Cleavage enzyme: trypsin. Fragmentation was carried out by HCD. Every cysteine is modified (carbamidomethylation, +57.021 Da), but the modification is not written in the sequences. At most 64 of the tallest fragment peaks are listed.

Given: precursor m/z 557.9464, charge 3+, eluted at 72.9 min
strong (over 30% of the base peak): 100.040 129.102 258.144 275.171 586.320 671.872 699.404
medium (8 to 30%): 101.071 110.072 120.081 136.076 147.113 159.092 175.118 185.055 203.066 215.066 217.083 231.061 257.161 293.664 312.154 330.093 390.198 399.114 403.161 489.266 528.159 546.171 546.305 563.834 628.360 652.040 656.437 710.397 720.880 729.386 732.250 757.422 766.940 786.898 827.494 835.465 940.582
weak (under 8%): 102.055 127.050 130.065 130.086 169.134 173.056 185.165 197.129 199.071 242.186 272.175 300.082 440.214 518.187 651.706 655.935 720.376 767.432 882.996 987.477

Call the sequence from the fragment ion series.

Precursor m/z 557.9464 at 3+ works out to 1670.817 Da neutral mass.

Take water plus a proton (19.018) as the start and read the y series from the C-terminus:
y1 147.113: +128.095 = K
y2 275.171: +128.058 = Q
y3 390.198: +115.027 = D
y4 489.266: +99.068 = V
y5 586.320: +97.054 = P
y6 699.404: +113.084 = L/I
y7 827.494: +128.090 = K
y8 940.582: +113.088 = L/I
Gap from the last y ion to MH+: 731.24 = residues not identified by this step

Take a proton (1.007) as the start and read the b series from the N-terminus:
b1 100.040: +99.033 = G with the terminal +42.01
b2 215.066: +115.026 = D
b3 330.093: +115.027 = D
b5 546.171: +216.078 = a gap that fits D + T, or E + S (order open)
b6 732.250: +186.079 = W

Combined: (+42.01)-GDD<216.078>WLKLPVDQK. These steps give only the mass of each gap. Leu and Ile weigh the same, so both are written L.

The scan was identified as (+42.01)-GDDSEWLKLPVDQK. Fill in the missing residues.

Gap 216.078 -> SE (216.075)
Peptide mass: 1670.815 Da (calculated).

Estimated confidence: 99%
Ions assigned: {"586.320": "y5", "129.102": "y1-H2O", "100.040": "b1", "671.872": "y11(2+)", "258.144": "y2-NH3", "275.171": "y2", "699.404": "y6", "159.092": "imm(W)", "215.066": "b2", "827.494": "y7", "729.386": "y12(2+)", "390.198": "y3", "231.061": "int DD", "257.161": "y2-H2O", "203.066": "int DS", "528.159": "b5-H2O", "185.055": "int DS-H2O", "147.113": "y1", "786.898": "y13(2+)", "217.083": "int SE", "312.154": "int PVD", "546.171": "b5", "293.664": "y5(2+)", "940.582": "y8", "330.093": "b3", "732.250": "b6", "563.834": "y9(2+)", "403.161": "int SEW", "628.360": "y10(2+)", "101.071": "imm(Q)", "489.266": "y4", "399.114": "b4-H2O", "720.880": "y12-H2O(2+)+i", "130.086": "y1-NH3", "242.186": "int LK", "199.071": "int SE-H2O", "102.055": "imm(E)", "169.134": "int PV-CO", "197.129": "int PV", "720.376": "y12-H2O(2+)", "518.187": "int DSEW", "440.214": "int PVDQ"}